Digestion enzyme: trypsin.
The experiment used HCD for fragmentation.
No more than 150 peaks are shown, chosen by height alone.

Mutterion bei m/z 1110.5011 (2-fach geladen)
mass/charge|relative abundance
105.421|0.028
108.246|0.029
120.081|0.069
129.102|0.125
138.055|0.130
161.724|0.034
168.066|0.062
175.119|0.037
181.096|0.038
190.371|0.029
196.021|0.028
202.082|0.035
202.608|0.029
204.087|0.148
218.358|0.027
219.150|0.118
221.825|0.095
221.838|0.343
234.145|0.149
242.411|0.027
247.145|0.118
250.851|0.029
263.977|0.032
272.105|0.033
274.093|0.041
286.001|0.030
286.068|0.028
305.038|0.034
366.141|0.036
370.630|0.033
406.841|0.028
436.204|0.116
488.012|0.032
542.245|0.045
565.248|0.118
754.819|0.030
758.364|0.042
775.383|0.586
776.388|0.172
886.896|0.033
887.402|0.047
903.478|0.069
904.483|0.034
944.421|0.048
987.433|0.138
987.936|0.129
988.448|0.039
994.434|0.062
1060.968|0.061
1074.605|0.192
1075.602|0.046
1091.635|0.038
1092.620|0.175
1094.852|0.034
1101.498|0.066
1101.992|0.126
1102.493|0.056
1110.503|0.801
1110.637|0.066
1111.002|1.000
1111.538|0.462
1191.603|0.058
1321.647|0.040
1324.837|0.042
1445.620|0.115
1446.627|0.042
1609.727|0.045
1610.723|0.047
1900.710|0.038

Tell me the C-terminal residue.
Residue: lysine (K).

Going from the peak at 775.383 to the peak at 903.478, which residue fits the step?
A gap of 128.095 fits lysine (K), residue mass 128.095.

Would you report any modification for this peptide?
Yes, the peptide carries carbamidomethylation on C6 and carbamidomethylation on C9.

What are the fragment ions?
1111.002 (parent(2+) 13C) | 1110.503 (parent(2+)) | 775.383 (y7) | 776.388 (y7 13C) | 234.145 (y2) | 987.433 (y16(2+)) | 987.936 (y16(2+) 13C) | 1101.992 (parent-NH3(2+)) | 129.102 (y1-H2O) | 219.150 (a2) | 565.248 (y5) | 247.145 (b2) | 436.204 (y4) | 1445.620 (b11) | 120.081 (F immonium) | 903.478 (y8) | 1101.498 (parent-H2O(2+)) | 1060.968 (y17(2+)) | 1191.603 (y10) | 1102.493 (parent-NH3(2+) 13C) | 1610.723 (y13 13C) | 887.402 (y14(2+) 13C) | 1609.727 (y13) | 542.245 (internal PIESD) | 758.364 (y7-NH3) | 1446.627 (b11 13C) | 202.082 (internal SN) | 904.483 (y8 13C) | 886.896 (y14(2+))

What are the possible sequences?
  VFSNYC(cam)EEC(cam)KKPIESDSK	firm, 99%